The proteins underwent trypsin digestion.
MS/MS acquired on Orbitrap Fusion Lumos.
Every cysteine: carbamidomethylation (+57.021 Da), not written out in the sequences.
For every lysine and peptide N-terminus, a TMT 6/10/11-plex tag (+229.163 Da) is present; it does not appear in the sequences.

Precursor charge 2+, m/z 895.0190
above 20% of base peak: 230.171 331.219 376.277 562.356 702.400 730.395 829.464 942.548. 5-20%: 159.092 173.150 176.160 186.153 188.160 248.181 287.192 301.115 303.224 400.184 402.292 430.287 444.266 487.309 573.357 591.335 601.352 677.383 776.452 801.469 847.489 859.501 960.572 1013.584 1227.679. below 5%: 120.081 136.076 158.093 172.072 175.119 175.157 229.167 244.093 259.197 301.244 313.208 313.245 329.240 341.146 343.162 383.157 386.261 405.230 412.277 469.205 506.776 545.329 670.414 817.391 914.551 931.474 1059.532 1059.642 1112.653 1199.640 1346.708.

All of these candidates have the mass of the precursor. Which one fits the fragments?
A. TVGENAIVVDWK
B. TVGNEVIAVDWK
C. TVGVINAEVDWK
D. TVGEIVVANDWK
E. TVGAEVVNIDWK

Option B: TVGNEVIAVDWK. A count of matched b and y ions gives 12 for A, 17 for B, 10 for C, 8 for D and 8 for E.

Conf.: 99%
Labelled peaks:
m/z 159.092: Imm-W
m/z 172.072: internal GN
m/z 230.171: intact tag
m/z 244.093: internal NE
m/z 301.115: internal GNE
m/z 303.224: a1
m/z 331.219: b1
m/z 343.162: internal NEV
m/z 376.277: y1
m/z 400.184: internal VGNE
m/z 402.292: a2
m/z 412.277: b2-H2O
m/z 430.287: b2
m/z 487.309: b3
m/z 545.329: y2-NH3
m/z 562.356: y2
m/z 573.357: a4
m/z 601.352: b4
m/z 677.383: y3
m/z 702.400: a5
m/z 730.395: b5
m/z 776.452: y4
m/z 801.469: a6
m/z 829.464: b6
m/z 847.489: y5
m/z 914.551: a7
m/z 942.548: b7
m/z 960.572: y6
m/z 1013.584: b8
m/z 1059.642: y7
m/z 1112.653: b9
m/z 1227.679: b10
Looks chimeric with: VDFPQDQLATLTGR, 2+, precursor 895.49. Ions: y1 175.119, b2 444.266, b3 591.335, y8 859.501, b6 931.474, b7 1059.532, y11 1199.640, y12 1346.708